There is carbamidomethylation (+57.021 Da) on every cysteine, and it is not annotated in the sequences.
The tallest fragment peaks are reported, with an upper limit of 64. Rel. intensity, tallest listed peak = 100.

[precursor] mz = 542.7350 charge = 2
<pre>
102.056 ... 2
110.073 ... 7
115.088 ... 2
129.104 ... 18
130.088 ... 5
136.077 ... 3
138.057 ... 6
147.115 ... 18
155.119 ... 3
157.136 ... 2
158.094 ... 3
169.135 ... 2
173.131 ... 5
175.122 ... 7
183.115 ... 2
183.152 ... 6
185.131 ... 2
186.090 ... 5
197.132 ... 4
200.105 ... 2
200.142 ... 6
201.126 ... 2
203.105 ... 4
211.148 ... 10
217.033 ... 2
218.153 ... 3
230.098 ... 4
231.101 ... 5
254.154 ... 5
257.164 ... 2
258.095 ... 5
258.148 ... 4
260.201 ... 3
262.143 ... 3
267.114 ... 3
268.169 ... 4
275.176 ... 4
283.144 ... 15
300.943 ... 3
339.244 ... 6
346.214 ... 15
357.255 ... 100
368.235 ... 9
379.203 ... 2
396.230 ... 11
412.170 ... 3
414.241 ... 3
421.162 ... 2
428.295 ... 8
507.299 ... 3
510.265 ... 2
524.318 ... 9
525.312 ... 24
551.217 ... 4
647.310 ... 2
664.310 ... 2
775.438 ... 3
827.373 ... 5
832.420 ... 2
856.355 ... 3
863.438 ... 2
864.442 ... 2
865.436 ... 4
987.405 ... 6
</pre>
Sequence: PCYICEDK
Assignment confidence: 90%
Formula: C45H69N11O16S2; Monoisotopic mass: 1083.4365 Da; Precursor error: +17.4 ppm; Explained intensity: 18%; Bond coverage: 6 of 7
Assignments: y1 147.115, y1-H2O 129.104, y7 987.405, y6 827.373, b2 258.095, y1-NH3 130.088, y4 551.217, a2 230.098, immonium Y 136.077, y2 262.143, y5 664.310, b3 421.162, immonium E 102.056

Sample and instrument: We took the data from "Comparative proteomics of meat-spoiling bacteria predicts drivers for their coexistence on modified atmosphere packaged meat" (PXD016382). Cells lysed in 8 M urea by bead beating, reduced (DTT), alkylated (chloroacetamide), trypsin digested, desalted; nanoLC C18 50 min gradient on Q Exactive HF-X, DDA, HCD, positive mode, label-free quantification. The enzyme used for digestion was trypsin. Mass spectrometer Q Exactive HF-X, fragmentation HCD.